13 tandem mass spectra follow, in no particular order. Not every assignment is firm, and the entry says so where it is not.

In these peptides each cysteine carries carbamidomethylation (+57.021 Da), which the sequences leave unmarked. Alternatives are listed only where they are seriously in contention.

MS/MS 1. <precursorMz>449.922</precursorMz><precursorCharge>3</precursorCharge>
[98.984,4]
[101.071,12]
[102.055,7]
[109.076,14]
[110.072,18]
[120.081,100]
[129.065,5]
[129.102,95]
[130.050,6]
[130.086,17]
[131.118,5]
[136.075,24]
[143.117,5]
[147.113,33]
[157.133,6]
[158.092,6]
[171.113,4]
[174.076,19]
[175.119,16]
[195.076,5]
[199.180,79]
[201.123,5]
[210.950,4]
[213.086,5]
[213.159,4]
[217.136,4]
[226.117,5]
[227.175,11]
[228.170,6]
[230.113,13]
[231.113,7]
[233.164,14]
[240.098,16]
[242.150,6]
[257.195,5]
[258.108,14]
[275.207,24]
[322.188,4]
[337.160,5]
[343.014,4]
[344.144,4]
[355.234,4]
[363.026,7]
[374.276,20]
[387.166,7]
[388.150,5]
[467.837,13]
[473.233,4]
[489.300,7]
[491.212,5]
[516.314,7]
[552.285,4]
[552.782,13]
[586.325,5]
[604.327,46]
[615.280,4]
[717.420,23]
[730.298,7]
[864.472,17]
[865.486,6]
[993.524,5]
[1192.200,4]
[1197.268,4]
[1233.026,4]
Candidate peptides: {"LIQQ(+0.98)FIDDVKK": 0.98}
Peak labels: Q immonium at 101.071 | F immonium at 120.081 | y1-H2O at 129.102 | y1-NH3 at 130.086 | y1 at 147.113 | a2 at 199.180 | b2 at 227.175 | internal VK at 228.170 | internal QQ(+0.98)-CO at 230.113 | internal IQ at 242.150 | y2-H2O at 257.195 | internal QQ(+0.98) at 258.108 | y2 at 275.207 | internal IDD at 344.144 | b3 at 355.234 | y3 at 374.276 | y4 at 489.300 | internal FIDD at 491.212 | y9-H2O^2 at 552.285 | y9-NH3^2 at 552.782 | y5-H2O at 586.325 | y5 at 604.327 | y6 at 717.420 | y8 at 993.524

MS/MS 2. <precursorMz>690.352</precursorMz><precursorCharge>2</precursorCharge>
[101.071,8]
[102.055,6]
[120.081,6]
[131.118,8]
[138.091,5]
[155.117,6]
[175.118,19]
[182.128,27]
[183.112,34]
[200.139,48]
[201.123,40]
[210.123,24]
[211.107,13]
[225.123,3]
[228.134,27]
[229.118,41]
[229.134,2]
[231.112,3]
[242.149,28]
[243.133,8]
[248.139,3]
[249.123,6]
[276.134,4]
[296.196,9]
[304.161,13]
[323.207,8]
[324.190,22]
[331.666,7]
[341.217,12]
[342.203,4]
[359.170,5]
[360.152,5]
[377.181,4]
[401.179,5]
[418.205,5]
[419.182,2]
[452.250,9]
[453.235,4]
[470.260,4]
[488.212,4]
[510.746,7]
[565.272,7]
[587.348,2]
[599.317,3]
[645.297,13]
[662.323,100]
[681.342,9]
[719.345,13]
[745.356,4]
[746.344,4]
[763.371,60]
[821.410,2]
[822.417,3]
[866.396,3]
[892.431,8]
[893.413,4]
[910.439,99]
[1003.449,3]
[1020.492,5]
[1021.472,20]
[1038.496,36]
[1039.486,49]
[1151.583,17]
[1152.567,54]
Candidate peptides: {"Q(+0.98)VIQFTPFNER": 0.65, "QVIQ(+0.98)FTPFNER": 0.35}
Peak labels under the best match: Q immonium at 101.071 | a1 at 102.055 | F immonium at 120.081 | y1 at 175.118 | a2 at 201.123 | b2-H2O at 211.107 | b2 at 229.118 | internal FT-H2O at 231.112 | internal IQ at 242.149 | internal QF-CO at 248.139 | internal FT at 249.123 | internal QF at 276.134 | y2 at 304.161 | b3-H2O at 324.190 | y5^2 at 331.666 | internal VIQ at 341.217 | b3 at 342.203 | internal PFN at 359.170 | internal QFT at 377.181 | y3-NH3 at 401.179 | y3 at 418.205 | b4-H2O at 452.250 | b4-NH3 at 453.235 | b4 at 470.260 | internal PFNE at 488.212 | y8-H2O^2 at 510.746 | y4 at 565.272 | b5-H2O at 599.317 | y5-NH3 at 645.297 | y5 at 662.323 | precursor-H2O^2 at 681.342 | y6-H2O at 745.356 | y6-NH3 at 746.344 | y6 at 763.371 | y7-H2O at 892.431 | y7-NH3 at 893.413 | y7 at 910.439 | y8-H2O at 1020.492 | y8-NH3 at 1021.472 | y8 at 1038.496 | y9 at 1151.583

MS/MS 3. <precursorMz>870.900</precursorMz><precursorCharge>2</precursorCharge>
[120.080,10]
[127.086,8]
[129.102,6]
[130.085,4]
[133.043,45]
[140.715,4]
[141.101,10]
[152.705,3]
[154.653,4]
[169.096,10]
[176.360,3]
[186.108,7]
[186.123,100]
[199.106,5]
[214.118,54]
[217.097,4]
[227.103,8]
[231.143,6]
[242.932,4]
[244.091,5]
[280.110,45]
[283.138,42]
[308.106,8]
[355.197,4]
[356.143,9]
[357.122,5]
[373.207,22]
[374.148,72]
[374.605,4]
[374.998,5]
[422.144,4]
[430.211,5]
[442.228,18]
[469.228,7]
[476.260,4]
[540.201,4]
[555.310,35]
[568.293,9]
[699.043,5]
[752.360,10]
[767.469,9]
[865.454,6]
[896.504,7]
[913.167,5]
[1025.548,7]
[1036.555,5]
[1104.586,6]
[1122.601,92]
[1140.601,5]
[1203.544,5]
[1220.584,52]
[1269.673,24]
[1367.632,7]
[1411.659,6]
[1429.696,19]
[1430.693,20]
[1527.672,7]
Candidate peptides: {"NVCFPEELVLS(+79.97)PEK": 0.99}
Peak labels: F immonium at 120.080 | y1-H2O at 129.102 | y1-NH3 at 130.085 | C(cam) immonium at 133.043 | a2 at 186.123 | internal PE-CO at 199.106 | b2 at 214.118 | internal PE at 227.103 | internal CF-CO at 280.110 | internal CF at 308.106 | y3-H2O at 355.197 | b3-H2O at 356.143 | b3-NH3 at 357.122 | y3 at 373.207 | b3 at 374.148 | y4-H3PO4 at 442.228 | internal PEEL at 469.228 | y4 at 540.201 | y5-H3PO4 at 555.310 | internal PEELV at 568.293 | y6 at 752.360 | y7-H3PO4 at 767.469 | y7 at 865.454 | y8-H3PO4 at 896.504 | y9-H3PO4 at 1025.548 | y10-H3PO4 at 1122.601 | y10-NH3 at 1203.544 | y10 at 1220.584 | y11-H3PO4 at 1269.673 | y11 at 1367.632 | y12-H3PO4 at 1429.696 | y12-H3PO4 M+1 at 1430.693 | y12 at 1527.672

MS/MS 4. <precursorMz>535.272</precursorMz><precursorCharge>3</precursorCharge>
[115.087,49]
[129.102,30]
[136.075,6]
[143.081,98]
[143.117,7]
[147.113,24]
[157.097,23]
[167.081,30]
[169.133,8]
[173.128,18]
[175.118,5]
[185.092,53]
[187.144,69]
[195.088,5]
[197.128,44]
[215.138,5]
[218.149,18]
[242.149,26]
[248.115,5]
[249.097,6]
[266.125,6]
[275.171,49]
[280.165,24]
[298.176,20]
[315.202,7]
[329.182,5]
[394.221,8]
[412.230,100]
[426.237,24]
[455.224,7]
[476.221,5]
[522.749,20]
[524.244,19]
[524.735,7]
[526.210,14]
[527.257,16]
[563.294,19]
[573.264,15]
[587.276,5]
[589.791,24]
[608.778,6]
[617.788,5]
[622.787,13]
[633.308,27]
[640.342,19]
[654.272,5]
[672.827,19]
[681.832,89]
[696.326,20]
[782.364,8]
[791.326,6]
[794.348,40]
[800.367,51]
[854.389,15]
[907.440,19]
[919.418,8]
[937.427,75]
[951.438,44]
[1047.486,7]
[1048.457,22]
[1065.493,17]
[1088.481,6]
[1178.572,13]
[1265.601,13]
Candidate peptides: {"AAVPSIQHCLDHGAK": 0.99}
Peak labels: a2 at 115.087 | y1-H2O at 129.102 | b2 at 143.081 | y1 at 147.113 | internal PS-CO at 157.097 | internal PS-H2O at 167.081 | internal VP-CO at 169.133 | internal PS at 185.092 | internal HG at 195.088 | internal VP at 197.128 | y2 at 218.149 | b3 at 242.149 | internal QH at 266.125 | y3 at 275.171 | internal PSI-H2O at 280.165 | internal PSI at 298.176 | internal SIQ at 329.182 | y4-H2O at 394.221 | y4 at 412.230 | b5 at 426.237 | y9-H2O^2 at 524.244 | y9-NH3^2 at 524.735 | internal HCLD at 526.210 | y5 at 527.257 | internal PSIQH at 563.294 | y10^2 at 589.791 | y11^2 at 633.308 | y6 at 640.342 | y12-H2O^2 at 672.827 | y12^2 at 681.832 | y7-H2O at 782.364 | y7 at 800.367 | y8-H2O at 919.418 | y8 at 937.427 | y9-H2O at 1047.486 | y9-NH3 at 1048.457 | y9 at 1065.493 | y10 at 1178.572 | y11 at 1265.601

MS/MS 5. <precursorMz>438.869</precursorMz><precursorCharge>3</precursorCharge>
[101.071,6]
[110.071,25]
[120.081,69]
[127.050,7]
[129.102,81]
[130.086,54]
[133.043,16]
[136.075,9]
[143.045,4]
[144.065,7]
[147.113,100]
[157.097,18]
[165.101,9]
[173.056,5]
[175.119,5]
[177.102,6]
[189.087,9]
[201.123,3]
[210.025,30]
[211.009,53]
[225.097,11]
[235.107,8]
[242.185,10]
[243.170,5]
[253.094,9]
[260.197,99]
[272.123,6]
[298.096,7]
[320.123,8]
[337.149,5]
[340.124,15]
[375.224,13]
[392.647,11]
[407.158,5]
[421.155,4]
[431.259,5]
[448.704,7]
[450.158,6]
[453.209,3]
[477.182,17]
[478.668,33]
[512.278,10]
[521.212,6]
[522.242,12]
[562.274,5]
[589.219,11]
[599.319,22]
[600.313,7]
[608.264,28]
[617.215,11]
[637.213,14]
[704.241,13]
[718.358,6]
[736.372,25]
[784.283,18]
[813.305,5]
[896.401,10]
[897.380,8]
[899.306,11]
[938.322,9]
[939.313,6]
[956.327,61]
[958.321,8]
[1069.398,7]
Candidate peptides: {"VGDFCHSHDIK": 0.99}
Peak labels: H immonium at 110.071 | F immonium at 120.081 | a2 at 129.102 | y1-NH3 at 130.086 | C(cam) immonium at 133.043 | y1 at 147.113 | b2 at 157.097 | internal GD at 173.056 | internal HS at 225.097 | y2-H2O at 242.185 | y2-NH3 at 243.170 | internal HD at 253.094 | y2 at 260.197 | b3 at 272.123 | internal CH at 298.096 | internal GDF at 320.123 | internal SHD at 340.124 | y3 at 375.224 | y7^2 at 448.704 | internal SHDI at 453.209 | internal HSHD at 477.182 | y4 at 512.278 | y8^2 at 522.242 | y5 at 599.319 | y5 M+1 at 600.313 | y10^2 at 608.264 | y6-H2O at 718.358 | y6 at 736.372 | y7 at 896.401

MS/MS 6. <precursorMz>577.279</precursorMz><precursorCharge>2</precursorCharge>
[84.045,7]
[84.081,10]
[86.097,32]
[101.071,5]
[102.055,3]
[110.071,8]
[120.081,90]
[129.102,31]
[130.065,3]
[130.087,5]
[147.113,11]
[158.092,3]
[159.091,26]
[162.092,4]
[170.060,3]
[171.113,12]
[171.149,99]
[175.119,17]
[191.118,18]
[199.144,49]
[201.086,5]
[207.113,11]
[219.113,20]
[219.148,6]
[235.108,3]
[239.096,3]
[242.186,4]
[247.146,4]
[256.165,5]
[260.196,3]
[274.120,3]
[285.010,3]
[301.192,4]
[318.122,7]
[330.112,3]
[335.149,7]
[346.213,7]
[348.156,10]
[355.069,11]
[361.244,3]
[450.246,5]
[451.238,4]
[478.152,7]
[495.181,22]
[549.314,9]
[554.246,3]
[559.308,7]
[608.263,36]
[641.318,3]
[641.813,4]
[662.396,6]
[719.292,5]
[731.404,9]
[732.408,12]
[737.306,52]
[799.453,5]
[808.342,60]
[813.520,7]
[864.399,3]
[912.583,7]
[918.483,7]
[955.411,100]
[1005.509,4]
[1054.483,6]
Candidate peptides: {"VVFAELCCR": 0.99}
Peak labels: E-H2O immonium at 84.045 | L/I immonium at 86.097 | E immonium at 102.055 | F immonium at 120.081 | y1-NH3 at 158.092 | a2 at 171.149 | y1 at 175.119 | internal FA-CO at 191.118 | b2 at 199.144 | internal AE at 201.086 | internal FA at 219.113 | internal VF-CO at 219.148 | internal VF at 247.146 | internal LC at 274.120 | y2-NH3 at 318.122 | y2 at 335.149 | b3 at 346.213 | internal FAE at 348.156 | y3-NH3 at 478.152 | y3 at 495.181 | y4 at 608.263 | y5-H2O at 719.292 | y5 at 737.306 | y6 at 808.342 | y7 at 955.411 | y8 at 1054.483

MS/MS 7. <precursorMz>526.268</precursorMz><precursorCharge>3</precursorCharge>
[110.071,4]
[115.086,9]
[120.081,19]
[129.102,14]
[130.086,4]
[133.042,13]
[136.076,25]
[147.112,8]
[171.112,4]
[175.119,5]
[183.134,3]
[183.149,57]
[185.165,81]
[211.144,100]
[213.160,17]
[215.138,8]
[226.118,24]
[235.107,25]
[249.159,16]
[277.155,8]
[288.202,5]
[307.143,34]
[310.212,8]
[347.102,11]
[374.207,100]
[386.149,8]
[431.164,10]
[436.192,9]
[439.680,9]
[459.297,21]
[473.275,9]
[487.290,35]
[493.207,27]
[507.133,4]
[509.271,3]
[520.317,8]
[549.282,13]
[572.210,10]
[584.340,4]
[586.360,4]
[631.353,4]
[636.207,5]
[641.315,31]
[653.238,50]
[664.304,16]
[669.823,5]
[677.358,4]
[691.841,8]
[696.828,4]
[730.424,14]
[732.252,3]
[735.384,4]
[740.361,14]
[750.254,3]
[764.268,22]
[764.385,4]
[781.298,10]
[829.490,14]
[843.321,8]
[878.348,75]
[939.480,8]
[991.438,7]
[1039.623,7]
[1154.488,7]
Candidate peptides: {"VIPLYIPQCGECK": 0.99}
Peak labels: y1-H2O at 129.102 | y1-NH3 at 130.086 | C(cam) immonium at 133.042 | Y immonium at 136.076 | y1 at 147.112 | a2 at 185.165 | b2 at 213.160 | y2 at 307.143 | b3 at 310.212 | internal CGE at 347.102 | internal PLY at 374.207 | internal PQC at 386.149 | y7-NH3^2 at 431.164 | y7^2 at 439.680 | internal IPLY at 487.290 | y4 at 493.207 | internal CGEC at 507.133 | internal PQCGE at 572.210 | internal PLYIP at 584.340 | b5 at 586.360 | y5-NH3 at 636.207 | y5 at 653.238 | internal PQCGEC at 732.252 | y6-NH3 at 764.268 | y6 at 781.298 | y7 at 878.348 | y8 at 991.438 | y9 at 1154.488

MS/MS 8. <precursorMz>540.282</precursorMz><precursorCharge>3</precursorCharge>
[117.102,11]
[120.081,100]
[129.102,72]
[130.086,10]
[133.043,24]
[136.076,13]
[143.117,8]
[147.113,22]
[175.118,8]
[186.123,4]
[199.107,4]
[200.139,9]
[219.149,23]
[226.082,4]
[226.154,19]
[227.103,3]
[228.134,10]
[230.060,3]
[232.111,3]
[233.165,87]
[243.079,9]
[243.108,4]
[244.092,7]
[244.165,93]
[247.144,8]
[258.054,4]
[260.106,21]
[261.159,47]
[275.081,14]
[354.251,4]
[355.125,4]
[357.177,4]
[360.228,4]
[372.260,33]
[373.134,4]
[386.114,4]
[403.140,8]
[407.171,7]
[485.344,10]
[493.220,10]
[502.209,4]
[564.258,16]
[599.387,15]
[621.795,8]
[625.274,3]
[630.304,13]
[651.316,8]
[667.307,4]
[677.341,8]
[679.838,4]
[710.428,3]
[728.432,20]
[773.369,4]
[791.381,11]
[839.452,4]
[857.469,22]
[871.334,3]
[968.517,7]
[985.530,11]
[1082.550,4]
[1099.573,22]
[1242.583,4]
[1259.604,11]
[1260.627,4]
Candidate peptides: {"IFVCNQEENIKPK": 0.99}
Peak labels: F immonium at 120.081 | y1-H2O at 129.102 | y1-NH3 at 130.086 | C(cam) immonium at 133.043 | y1 at 147.113 | internal NI-CO at 200.139 | internal FV-CO at 219.149 | internal EN-H2O at 226.082 | y2-H2O at 226.154 | internal NI at 228.134 | internal VC-CO at 232.111 | a2 at 233.165 | internal NQ at 243.108 | internal EN at 244.092 | y2 at 244.165 | internal FV at 247.144 | internal VC at 260.106 | b2 at 261.159 | internal CN at 275.081 | y3-H2O at 354.251 | internal EEN-H2O at 355.125 | internal ENI at 357.177 | b3 at 360.228 | y3 at 372.260 | internal EEN at 373.134 | internal CNQ at 403.140 | internal FVC at 407.171 | y4 at 485.344 | internal VCNQ at 502.209 | y5 at 599.387 | y10-NH3^2 at 621.795 | y10^2 at 630.304 | y11^2 at 679.838 | y6 at 728.432 | y7 at 857.469 | y8 at 985.530 | y9-NH3 at 1082.550 | y9 at 1099.573 | y10-NH3 at 1242.583 | y10 at 1259.604 | y10 M+1 at 1260.627

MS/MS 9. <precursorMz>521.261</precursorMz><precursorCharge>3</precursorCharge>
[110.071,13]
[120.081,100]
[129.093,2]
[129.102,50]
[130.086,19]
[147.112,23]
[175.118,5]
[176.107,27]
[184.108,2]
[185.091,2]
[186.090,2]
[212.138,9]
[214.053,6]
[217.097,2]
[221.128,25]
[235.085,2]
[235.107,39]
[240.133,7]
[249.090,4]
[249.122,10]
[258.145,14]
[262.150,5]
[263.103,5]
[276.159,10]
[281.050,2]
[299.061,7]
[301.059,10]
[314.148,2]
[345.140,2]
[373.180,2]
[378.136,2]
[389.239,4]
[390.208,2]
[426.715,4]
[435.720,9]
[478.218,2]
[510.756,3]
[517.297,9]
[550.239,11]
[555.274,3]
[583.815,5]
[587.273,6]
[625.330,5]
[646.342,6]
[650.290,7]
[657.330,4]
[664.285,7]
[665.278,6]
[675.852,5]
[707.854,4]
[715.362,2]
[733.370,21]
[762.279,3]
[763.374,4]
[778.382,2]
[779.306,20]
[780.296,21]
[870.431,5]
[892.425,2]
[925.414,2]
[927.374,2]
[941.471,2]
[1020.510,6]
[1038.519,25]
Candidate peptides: {"FTM(+15.99)KPAHSEGAIEK": 0.99}
Peak labels: H immonium at 110.071 | F immonium at 120.081 | y1-H2O at 129.102 | y1-NH3 at 130.086 | y1 at 147.112 | a2 at 221.128 | internal TM(+15.99) at 249.090 | b2 at 249.122 | y2-H2O at 258.145 | y2 at 276.159 | internal SEGA at 345.140 | y3 at 389.239 | y8-H2O^2 at 426.715 | y8^2 at 435.720 | y10-H2O^2 at 510.756 | y5 at 517.297 | y11^2 at 583.815 | b11^2 at 587.273 | y12-CH4SO^2 at 625.330 | y6 at 646.342 | y12^2 at 657.330 | y13-CH4SO^2 at 675.852 | y13^2 at 707.854 | y7-H2O at 715.362 | y7 at 733.370 | y8 at 870.431 | y9 at 941.471 | y10-H2O at 1020.510 | y10 at 1038.519

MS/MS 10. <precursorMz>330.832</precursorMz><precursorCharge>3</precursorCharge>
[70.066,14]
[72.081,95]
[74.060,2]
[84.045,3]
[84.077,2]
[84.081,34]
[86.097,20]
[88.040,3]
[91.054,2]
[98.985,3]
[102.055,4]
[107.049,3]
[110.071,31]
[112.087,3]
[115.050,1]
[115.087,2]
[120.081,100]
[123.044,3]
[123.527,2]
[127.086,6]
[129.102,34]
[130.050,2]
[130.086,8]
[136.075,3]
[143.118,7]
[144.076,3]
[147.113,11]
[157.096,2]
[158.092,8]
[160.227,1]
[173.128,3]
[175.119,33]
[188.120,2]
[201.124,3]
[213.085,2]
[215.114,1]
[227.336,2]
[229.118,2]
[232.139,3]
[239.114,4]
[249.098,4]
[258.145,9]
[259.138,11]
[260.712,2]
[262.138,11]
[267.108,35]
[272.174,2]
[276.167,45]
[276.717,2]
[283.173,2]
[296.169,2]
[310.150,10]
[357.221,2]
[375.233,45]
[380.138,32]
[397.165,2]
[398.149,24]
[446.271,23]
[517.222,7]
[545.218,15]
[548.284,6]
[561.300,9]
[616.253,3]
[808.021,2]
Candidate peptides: {"HQ(+0.98)MFAVTR": 0.99}
Peak labels: V immonium at 72.081 | T immonium at 74.060 | H immonium at 110.071 | R-NH3 immonium at 112.087 | F immonium at 120.081 | y1-NH3 at 158.092 | internal VT-CO at 173.128 | y1 at 175.119 | y3^2 at 188.120 | internal VT at 201.124 | a2 at 239.114 | b2-H2O at 249.098 | y2-NH3 at 259.138 | b2 at 267.108 | y2 at 276.167 | y3-H2O at 357.221 | y3 at 375.233 | b3-H2O at 380.138 | b3 at 398.149 | y4 at 446.271 | a4 at 517.222 | b4 at 545.218 | b5 at 616.253

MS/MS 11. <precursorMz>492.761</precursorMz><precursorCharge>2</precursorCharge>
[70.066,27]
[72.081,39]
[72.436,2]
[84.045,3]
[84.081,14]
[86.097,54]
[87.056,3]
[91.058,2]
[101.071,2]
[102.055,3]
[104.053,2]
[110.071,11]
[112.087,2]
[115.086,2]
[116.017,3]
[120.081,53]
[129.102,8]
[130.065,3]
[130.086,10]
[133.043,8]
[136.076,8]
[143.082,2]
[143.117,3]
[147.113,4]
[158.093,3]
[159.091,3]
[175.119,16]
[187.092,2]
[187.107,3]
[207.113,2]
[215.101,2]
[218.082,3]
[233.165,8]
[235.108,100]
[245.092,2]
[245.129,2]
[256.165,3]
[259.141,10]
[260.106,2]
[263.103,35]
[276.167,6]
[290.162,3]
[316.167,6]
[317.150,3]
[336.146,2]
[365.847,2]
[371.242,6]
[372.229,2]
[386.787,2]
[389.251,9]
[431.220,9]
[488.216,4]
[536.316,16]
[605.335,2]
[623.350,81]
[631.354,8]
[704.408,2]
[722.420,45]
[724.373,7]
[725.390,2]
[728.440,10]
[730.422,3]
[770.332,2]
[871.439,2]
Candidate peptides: {"N(+0.98)FVSFITR": 0.99}
Peak labels: V immonium at 72.081 | L/I immonium at 86.097 | R-NH3 immonium at 112.087 | F immonium at 120.081 | y1-NH3 at 158.093 | y1 at 175.119 | internal VS at 187.107 | a2 at 235.108 | b2-H2O at 245.092 | y2-NH3 at 259.141 | b2 at 263.103 | y2 at 276.167 | y3-H2O at 371.242 | y3 at 389.251 | y4 at 536.316 | y5-H2O at 605.335 | y5 at 623.350 | y6-H2O at 704.408 | y6 at 722.420

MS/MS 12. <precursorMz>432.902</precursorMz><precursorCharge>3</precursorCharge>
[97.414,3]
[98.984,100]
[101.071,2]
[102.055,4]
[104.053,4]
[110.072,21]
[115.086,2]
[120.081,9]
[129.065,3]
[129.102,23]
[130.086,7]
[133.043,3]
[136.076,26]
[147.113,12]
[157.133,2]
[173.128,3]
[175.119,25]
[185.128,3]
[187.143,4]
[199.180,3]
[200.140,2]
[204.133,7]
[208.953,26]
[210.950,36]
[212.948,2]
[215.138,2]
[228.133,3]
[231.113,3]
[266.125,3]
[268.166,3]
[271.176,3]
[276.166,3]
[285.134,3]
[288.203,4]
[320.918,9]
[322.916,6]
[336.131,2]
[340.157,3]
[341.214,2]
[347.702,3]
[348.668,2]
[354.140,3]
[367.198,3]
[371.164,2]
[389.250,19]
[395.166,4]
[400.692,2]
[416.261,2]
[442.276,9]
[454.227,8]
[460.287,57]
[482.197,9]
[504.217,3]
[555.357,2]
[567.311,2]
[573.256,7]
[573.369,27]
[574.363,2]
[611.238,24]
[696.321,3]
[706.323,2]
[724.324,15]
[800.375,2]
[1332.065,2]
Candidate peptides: {"SQ(+0.98)HQELLATIR": 0.95}
Peak labels: Q immonium at 101.071 | E immonium at 102.055 | H immonium at 110.072 | y1 at 175.119 | y2-NH3 at 271.176 | y2 at 288.203 | b3-H2O at 336.131 | b3 at 354.140 | y3 at 389.250 | internal Q(+0.98)HQ at 395.166 | y4-H2O at 442.276 | y4 at 460.287 | b4 at 482.197 | y5-H2O at 555.357 | y5 at 573.369 | y5 M+1 at 574.363 | b5 at 611.238 | a6 at 696.321 | b6 at 724.324

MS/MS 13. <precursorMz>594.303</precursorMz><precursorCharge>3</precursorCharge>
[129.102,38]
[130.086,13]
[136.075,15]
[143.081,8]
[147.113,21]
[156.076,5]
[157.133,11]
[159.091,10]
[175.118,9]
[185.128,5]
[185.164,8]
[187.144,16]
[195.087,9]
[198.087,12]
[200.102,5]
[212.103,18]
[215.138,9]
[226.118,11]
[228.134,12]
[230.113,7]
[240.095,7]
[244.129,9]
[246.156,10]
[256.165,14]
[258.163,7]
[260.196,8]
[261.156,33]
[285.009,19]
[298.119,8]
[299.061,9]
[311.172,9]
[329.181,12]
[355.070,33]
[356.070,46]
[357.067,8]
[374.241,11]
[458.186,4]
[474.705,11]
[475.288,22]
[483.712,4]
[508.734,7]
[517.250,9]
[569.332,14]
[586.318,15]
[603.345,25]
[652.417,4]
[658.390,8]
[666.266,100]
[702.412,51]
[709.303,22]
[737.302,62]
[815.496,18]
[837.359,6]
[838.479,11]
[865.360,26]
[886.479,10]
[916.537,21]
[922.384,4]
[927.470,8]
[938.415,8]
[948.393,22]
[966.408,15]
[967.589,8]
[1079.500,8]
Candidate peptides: {"RCYDAAQTLVQTLNK": 0.99}
Peak labels: y1-H2O at 129.102 | y1-NH3 at 130.086 | Y immonium at 136.075 | internal AA at 143.081 | y1 at 147.113 | internal TL-CO at 187.144 | internal AQ at 200.102 | internal QT-H2O at 212.103 | internal TL at 215.138 | internal VQ at 228.134 | internal QT at 230.113 | y2-NH3 at 244.129 | y2 at 261.156 | b4^2 at 298.119 | internal VQT-H2O at 311.172 | internal VQT at 329.181 | y3 at 374.241 | b8-H2O^2 at 474.705 | y4 at 475.288 | b8^2 at 483.712 | y5-NH3 at 586.318 | y5 at 603.345 | b5 at 666.266 | y6 at 702.412 | a6 at 709.303 | b6 at 737.302 | y7 at 815.496 | a7 at 837.359 | b7 at 865.360 | y8 at 916.537 | a8 at 938.415 | b8-H2O at 948.393 | b8 at 966.408 | b9 at 1079.500

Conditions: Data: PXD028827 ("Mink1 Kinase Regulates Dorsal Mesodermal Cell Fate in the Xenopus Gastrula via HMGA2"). Organism of origin: Xenopus tropicalis. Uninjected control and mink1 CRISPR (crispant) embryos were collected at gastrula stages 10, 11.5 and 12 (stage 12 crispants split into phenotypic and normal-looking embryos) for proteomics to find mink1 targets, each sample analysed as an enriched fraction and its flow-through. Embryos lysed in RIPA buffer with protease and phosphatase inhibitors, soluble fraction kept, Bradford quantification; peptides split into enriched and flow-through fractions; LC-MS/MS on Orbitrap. The experiment used LTQ Orbitrap Elite as its mass spectrometer.